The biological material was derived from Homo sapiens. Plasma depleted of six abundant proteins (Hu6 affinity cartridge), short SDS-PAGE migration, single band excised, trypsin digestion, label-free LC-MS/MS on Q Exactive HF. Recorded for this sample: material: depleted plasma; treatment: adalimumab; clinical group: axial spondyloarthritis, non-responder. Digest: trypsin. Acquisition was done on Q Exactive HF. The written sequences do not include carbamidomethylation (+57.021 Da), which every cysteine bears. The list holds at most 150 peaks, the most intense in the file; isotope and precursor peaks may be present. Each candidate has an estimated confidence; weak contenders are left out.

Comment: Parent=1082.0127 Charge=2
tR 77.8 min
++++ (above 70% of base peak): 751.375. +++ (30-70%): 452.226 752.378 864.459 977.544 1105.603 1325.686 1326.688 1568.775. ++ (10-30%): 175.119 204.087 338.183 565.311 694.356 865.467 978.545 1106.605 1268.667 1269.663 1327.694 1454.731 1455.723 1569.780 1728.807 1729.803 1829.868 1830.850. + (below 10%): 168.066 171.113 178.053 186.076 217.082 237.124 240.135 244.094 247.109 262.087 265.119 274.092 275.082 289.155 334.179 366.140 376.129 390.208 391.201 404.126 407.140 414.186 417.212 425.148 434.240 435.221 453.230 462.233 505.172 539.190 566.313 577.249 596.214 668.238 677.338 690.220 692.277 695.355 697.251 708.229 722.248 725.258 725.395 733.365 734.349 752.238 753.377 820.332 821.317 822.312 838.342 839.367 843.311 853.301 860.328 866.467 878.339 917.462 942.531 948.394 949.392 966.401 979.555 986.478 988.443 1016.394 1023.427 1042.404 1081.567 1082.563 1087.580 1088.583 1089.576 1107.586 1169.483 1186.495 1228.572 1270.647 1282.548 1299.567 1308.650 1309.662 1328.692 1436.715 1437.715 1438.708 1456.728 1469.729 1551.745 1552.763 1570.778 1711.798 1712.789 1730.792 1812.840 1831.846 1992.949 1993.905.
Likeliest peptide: AVYTCNEGYQLLGEINYR (99%)
Modifications: only the fixed ones
Molecular formula: C95H143N25O31S
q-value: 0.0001
Organism: Homo sapiens
Order not fixed by the main ion series: A1-V2
Ion assignments:
b2: 171.113
y1: 175.119
int(YT-28): 237.124
int(NE): 244.094
int(YT-18): 247.109
int(TC): 262.087
int(YT): 265.119
int(CN): 275.082
b3: 334.179
y2: 338.183
int(TCN): 376.129
int(INY): 391.201
int(CNE): 404.126
int(YTC-18): 407.140
b4-18: 417.212
int(YTC): 425.148
b4: 435.221
y3: 452.226
y3 isotope: 453.230
int(GYQL): 462.233
int(TCNE): 505.172
int(YTCN): 539.190
y4: 565.311
y4 isotope: 566.313
b5-18: 577.249
b6-17: 692.277
y5: 694.356
y5 isotope: 695.355
y6-18: 733.365
y6-17: 734.349
y6: 751.375
y6 isotope: 752.378
y6 2nd isotope: 753.377
b7-18: 820.332
b7-17: 821.317
b7: 838.342
y7: 864.459
y7 isotope: 865.467
y7 2nd isotope: 866.467
b8-17: 878.339
y8: 977.544
y8 isotope: 978.545
y8 2nd isotope: 979.555
y16-17^2: 988.443
y9-17: 1088.583
y9: 1105.603
y9 isotope: 1106.605
b10: 1186.495
y10: 1268.667
y10 isotope: 1269.663
b11-17: 1282.548
b11: 1299.567
y11-17: 1308.650
y11-17 isotope: 1309.662
y11: 1325.686
y11 isotope: 1326.688
y11 2nd isotope: 1327.694
y11 3rd isotope: 1328.692
y12-18: 1436.715
y12-18 isotope: 1437.715
y12: 1454.731
y12 isotope: 1455.723
y12 2nd isotope: 1456.728
y13-17: 1551.745
y13: 1568.775
y13 isotope: 1569.780
y13 2nd isotope: 1570.778
b15: 1711.798
b15 isotope: 1712.789
y14: 1728.807
y14 isotope: 1729.803
y14 2nd isotope: 1730.792
y15-17: 1812.840
y15: 1829.868